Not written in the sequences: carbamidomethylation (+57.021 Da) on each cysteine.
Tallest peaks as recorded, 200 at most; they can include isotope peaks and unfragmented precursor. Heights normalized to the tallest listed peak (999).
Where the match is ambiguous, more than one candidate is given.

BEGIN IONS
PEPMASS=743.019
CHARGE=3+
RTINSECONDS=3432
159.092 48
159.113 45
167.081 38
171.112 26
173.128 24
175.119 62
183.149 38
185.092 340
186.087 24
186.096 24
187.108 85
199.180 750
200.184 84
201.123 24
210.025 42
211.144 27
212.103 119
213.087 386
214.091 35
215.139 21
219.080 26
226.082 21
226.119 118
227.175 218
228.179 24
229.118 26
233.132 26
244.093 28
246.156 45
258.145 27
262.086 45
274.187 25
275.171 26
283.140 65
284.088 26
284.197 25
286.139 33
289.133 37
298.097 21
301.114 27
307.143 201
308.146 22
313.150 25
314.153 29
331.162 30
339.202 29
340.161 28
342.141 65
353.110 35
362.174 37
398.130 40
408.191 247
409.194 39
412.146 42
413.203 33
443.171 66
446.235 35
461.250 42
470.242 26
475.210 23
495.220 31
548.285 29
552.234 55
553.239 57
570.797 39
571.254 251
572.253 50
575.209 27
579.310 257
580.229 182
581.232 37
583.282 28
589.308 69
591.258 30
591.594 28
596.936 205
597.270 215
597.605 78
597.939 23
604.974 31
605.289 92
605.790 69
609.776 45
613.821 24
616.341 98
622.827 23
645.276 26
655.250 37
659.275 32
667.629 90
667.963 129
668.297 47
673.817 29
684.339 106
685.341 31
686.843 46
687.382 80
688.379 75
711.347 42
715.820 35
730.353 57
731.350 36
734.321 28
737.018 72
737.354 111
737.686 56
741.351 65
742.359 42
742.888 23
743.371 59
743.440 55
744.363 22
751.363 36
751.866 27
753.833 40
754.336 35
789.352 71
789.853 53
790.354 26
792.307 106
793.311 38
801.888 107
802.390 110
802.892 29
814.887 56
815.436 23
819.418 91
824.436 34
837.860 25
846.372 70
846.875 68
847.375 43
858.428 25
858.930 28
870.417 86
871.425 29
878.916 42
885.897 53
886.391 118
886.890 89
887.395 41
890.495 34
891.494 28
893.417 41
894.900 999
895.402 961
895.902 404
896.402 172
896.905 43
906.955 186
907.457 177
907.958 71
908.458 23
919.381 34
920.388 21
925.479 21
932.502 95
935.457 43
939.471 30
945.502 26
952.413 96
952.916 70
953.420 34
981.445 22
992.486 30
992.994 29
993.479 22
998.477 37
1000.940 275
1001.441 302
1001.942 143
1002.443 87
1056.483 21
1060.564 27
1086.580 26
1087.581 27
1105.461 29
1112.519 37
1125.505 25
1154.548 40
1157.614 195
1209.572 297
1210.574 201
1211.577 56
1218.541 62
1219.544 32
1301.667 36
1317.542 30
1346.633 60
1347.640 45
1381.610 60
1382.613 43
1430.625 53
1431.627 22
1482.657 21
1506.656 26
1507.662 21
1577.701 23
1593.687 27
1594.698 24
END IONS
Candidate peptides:
#1 IIPDPNACHPNQWLYTCK (confident)
Molecular formula: C99H147N27O28S2 | Intensity explained: 63% | Bonds covered: 15 of 17 | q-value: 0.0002 | Protein match: BRICHOS domain-containing protein (PLOB_00011613, A0ABN8QWW6) | Residues: 202-219 | Observed mass: 2226.035 Da | Order not fixed by the main ion series: C17-K18
Peaks accounted for: 159.092 Imm-W, 183.149 int(IP-CO), 185.092 int(PD-CO), 186.087 int(NA), 186.096 int(PD-CO) 13C, 199.180 a2+, 200.184 a2+ 13C, 211.144 int(IP), 212.103 int(PN), 213.087 int(PD), 214.091 int(PD) 13C, 227.175 b2+, 228.179 b2+ 13C, 262.086 int(TC), 283.140 int(PNA), 289.133 y2-H2O+, 298.097 int(CH), 307.143 y2+, 308.146 y2+ 13C, 340.161 int(PNQ), 408.191 y3+, 409.194 y3+ 13C, 443.171 int(PNAC), 495.220 int(PDPNA), 553.239 y4-H2O+, 571.254 y4+, 572.253 y4+ 13C, 580.229 int(PNACH), 581.232 int(PNACH) 13C, 605.289 y9++, 605.790 y9++ 13C, 655.250 int(PDPNAC), 667.629 y16+++, 667.963 y16+++ 13C, 668.297 y16+++ 13C2, 673.817 y10++, 684.339 y5+, 685.341 y5+ 13C, 737.018 precursor-H2O+++, 737.354 precursor-H2O+++ 13C, 737.686 precursor-H2O+++ 13C2, 753.833 y11++, 754.336 y11++ 13C, 789.352 y12++, 789.853 y12++ 13C, 790.354 y12++ 13C2, 802.390 int(PNQWLY), 837.860 y13-NH3++, 846.372 y13++, 846.875 y13++ 13C, 847.375 y13++ 13C2, 870.417 y6+, 871.425 y6+ 13C, 885.897 y14-H2O++, 886.391 y14-NH3++, 886.890 y14-NH3++ 13C, 887.395 y14-NH3++ 13C2, 894.900 y14++, 895.402 y14++ 13C, 895.902 y14++ 13C2, 896.402 y14++ 13C3, 952.413 y15++, 952.916 y15++ 13C, 953.420 y15++ 13C2, 981.445 y7-NH3+, 998.477 y7+, 1000.940 y16++, 1001.441 y16++ 13C, 1001.942 y16++ 13C2, 1002.443 y16++ 13C3, 1112.519 y8+, 1209.572 y9+, 1210.574 y9+ 13C, 1211.577 y9+ 13C2, 1346.633 y10+, 1347.640 y10+ 13C, 1506.656 y11+, 1507.662 y11+ 13C, 1577.701 y12+

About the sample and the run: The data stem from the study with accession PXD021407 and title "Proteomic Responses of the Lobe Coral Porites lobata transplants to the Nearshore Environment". The sample was taken from Porites lobata. Experimental condition: material: coral fragment; extract: host S9 post-mitochondrial protein fraction, tryptic digest. For digestion, trypsin was used. MS/MS on Q Exactive, fragmentation by HCD.